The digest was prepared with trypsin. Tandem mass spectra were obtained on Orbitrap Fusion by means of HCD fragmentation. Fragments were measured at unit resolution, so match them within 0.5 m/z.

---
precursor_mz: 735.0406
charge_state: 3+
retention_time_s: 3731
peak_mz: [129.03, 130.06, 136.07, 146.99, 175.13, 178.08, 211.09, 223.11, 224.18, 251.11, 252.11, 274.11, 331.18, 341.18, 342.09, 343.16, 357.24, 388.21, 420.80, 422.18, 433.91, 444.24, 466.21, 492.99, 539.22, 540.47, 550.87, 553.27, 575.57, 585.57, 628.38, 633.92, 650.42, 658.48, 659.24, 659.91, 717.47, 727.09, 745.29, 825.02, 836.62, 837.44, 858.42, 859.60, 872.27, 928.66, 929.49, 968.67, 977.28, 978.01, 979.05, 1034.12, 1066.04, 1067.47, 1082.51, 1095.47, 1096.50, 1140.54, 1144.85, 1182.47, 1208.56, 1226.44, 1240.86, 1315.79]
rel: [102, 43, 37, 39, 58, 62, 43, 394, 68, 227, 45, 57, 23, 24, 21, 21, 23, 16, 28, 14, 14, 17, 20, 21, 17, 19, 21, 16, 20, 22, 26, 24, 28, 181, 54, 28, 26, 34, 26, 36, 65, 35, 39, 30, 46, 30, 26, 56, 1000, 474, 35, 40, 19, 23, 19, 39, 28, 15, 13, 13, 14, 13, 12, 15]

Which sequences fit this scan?
HIPLAPGSDWRDLPNMEVR
Match confidence: 99%

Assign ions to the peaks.
y1 at 175.13, a2 at 223.11, b2 at 251.11, y2 at 274.11, y10²⁺ at 658.48, y6 at 745.29, y14²⁺ at 836.62, y7 at 858.42, y16²⁺ at 928.66, y17²⁺ at 977.28

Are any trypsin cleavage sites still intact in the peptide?
1 in total, after R11.